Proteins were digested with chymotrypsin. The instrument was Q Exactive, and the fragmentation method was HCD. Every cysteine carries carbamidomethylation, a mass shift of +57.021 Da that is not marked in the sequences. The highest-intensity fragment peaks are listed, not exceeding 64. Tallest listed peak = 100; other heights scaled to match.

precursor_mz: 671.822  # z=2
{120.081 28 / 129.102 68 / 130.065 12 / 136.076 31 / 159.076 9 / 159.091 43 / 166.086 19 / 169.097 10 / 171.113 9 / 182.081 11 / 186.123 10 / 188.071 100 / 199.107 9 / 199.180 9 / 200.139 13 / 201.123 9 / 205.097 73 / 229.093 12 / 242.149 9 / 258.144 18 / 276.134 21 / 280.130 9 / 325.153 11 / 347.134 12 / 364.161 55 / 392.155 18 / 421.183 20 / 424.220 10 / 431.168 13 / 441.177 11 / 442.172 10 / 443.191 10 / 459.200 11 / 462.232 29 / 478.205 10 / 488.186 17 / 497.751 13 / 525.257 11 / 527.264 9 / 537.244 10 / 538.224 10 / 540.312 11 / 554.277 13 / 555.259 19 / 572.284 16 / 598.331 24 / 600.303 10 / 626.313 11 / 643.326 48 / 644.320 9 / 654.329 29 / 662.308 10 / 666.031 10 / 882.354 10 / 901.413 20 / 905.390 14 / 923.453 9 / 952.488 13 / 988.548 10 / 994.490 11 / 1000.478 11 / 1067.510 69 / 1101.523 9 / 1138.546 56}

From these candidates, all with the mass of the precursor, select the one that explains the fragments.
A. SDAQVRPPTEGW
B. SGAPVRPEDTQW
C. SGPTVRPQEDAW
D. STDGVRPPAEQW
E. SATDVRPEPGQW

SGPTVRPQEDAW, labeled C. Ion matches (b and y): 3 for A, 2 for B, 9 for C, 2 for D and 3 for E.

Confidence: very strong
Fragment annotation:
* 159.091 = W immonium
* 205.097 = y1
* 276.134 = y2
* 325.153 = b4-H2O
* 424.220 = b5-H2O
* 525.257 = b10-H2O++
* 598.331 = b6
* 901.413 = y7
* 952.488 = b9
* 1000.478 = y8
* 1067.510 = b10
* 1101.523 = y9
* 1138.546 = b11